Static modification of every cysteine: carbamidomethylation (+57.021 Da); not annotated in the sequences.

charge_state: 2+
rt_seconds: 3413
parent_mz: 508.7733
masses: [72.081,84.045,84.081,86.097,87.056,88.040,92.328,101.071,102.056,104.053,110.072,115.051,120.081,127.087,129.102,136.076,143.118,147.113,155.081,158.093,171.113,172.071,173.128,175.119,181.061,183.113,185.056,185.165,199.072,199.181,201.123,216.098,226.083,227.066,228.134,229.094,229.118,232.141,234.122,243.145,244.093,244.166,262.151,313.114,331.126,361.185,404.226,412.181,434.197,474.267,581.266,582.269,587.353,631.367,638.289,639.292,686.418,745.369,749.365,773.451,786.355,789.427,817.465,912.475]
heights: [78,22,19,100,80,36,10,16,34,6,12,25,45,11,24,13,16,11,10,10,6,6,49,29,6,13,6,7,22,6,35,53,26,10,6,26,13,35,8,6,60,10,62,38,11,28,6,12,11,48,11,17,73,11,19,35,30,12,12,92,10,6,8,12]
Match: NESVLLEGR
Match probability: 0.99
Backbone bonds with an ion: 7 of 8; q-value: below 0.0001; Organism: Mus musculus; Neutral mass: 1015.532 Da; Order not shown by the fragments: N1-E2
Peak identities:
72.08: immonium V
84.05: immonium E-18
86.10: immonium L/I
87.06: a1
102.06: immonium E
158.09: y1-17
175.12: y1
216.10: a2
226.08: b2-18
227.07: b2-17
232.14: y2
244.09: b2
313.11: b3-18
331.13: b3
361.19: y3
412.18: b4-18
474.27: y4
587.35: y5
686.42: y6
773.45: y7
Likely also present: GGNFGFGDSR, charge 2, m/z 507.23; its peaks: b2 115.05, b3 229.09, y2 262.15, y4 434.20, y5 581.27, y6 638.29

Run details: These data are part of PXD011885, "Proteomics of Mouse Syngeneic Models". Taxon: Mus musculus. Conditions of this sample: strain: LLCsr; tumor type: lung cancer; extract: membrane-enriched fraction. Protease used: trypsin. Instrument = Q Exactive; fragmentation = HCD.